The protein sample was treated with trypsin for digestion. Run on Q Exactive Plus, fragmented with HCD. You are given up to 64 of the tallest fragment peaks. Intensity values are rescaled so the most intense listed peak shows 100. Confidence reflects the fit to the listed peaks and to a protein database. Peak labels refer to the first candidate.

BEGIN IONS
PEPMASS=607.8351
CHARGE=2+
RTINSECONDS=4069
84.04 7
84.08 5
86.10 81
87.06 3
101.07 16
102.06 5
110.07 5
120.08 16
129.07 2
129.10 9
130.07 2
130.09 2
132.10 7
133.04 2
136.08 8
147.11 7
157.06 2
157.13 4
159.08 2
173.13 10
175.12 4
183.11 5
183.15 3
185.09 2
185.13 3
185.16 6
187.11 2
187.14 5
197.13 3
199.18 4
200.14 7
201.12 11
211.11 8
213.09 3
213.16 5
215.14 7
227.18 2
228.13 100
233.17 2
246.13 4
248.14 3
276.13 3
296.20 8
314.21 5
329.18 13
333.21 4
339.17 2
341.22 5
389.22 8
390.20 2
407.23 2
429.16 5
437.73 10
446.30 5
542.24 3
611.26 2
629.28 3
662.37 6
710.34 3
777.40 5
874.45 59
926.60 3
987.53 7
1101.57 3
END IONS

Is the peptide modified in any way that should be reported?
None.

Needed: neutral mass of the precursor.
Evaluating 2 × (m/z − 1.00728) gives 1213.656 Da.

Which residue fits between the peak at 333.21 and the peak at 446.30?
They sit 113.09 apart, and that matches leucine or isoleucine (L/I) (residue mass 113.08).

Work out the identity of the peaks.
| m/z | ion |
|---|---|
| 147.11 | y1 +K |
| 333.21 | y3 +SV |
| 446.30 | y4 +L |
| 662.37 | y6 +TD |
| 777.40 | y7 +D |
| 874.45 | y8 +P |
| 437.73 | y8 2+ |
| 987.53 | y9 +I |
| 1101.57 | y10 +N |
| 228.13 | b2 +IN |
| 341.22 | b3 +I |
| 129.10 | y1-H2O |
| 130.09 | y1-NH3 |
| 211.11 | b2-NH3 |
| 200.14 | a2 |
| 173.13 | int. LS-CO |
| 183.11 | int. LS-H2O |
| 185.09 | int. PD-CO |
| 187.11 | int. SV |
| 201.12 | int. LS |
| 213.09 | int. PD |
| 429.16 | int. PDTD |
| 542.24 | int. PDTDL |
| 629.28 | int. PDTDLS |
| 84.08 | immonium K-NH3 |
| 86.10 | immonium L/I |
| 87.06 | immonium N |

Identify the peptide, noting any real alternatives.
1) INIPDTDLSVK | confident

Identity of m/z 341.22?
You are looking at b3 at m/z 341.22, which corresponds to the first 3 residues (INI), charge 1+.

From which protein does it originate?
FAD/FMN dependent oxidoreductase (GL50803_009719, A8B5M1, Giardia intestinalis), residues 244 to 254.

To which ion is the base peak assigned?
m/z 228.13 represents b2, namely the first 2 residues (IN), charge 1+.

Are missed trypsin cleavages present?
None.